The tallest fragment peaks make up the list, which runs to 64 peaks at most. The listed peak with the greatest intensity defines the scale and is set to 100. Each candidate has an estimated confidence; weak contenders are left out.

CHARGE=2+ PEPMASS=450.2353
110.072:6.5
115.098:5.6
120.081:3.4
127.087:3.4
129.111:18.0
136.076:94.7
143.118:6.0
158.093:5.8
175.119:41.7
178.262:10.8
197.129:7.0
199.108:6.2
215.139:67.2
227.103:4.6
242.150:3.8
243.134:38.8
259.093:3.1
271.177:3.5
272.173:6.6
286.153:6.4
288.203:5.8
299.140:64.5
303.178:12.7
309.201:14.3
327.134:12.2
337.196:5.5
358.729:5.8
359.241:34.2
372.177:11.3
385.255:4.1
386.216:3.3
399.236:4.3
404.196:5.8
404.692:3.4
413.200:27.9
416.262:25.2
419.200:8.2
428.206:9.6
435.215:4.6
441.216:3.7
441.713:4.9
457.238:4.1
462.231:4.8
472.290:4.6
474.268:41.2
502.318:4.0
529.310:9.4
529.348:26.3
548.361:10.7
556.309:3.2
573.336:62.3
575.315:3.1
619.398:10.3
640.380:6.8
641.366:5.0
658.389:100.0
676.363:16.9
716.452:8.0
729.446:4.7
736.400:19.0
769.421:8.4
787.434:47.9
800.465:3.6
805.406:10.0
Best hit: YYVDAIR 0.99
Modified residues: none
Molecular formula: C42H62N10O12
Theoretical neutral mass: 898.4549 Da
Error: +1.3 ppm
Bonds covered: 6 of 6
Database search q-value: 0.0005
Protein match: Sugar/nucleoside kinase (Ribokinase family) (GGE46_003471, A0A7W6YAH1)
Organism: Rhizobium etli
Peak assignments:
mz,ion
136.076,Imm-Y
299.140,a2
573.336,y5
175.119,y1
474.268,y4
359.241,y3
736.400,y6
327.134,b2
158.093,y1-NH3
288.203,y2
457.238,y4-NH3
271.177,y2-NH3
556.309,y5-NH3
Likely also present: LEEIIQR (2+), giving b2 243.134, y2 303.178, b3 372.177, y3 416.262, y4 529.348, y5 658.389, y6 787.434

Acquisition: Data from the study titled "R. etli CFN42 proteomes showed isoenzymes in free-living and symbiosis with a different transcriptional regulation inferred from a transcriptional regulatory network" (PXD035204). The sample was taken from Rhizobium etli CFN 42. Sample details: strain: CFN42; material: free-living cells; setting: free-living culture; time: 6 h growth; medium: minimal medium with ammonium chloride and succinate. enzyme=trypsin. Which instrument and fragmentation? LTQ and HCD.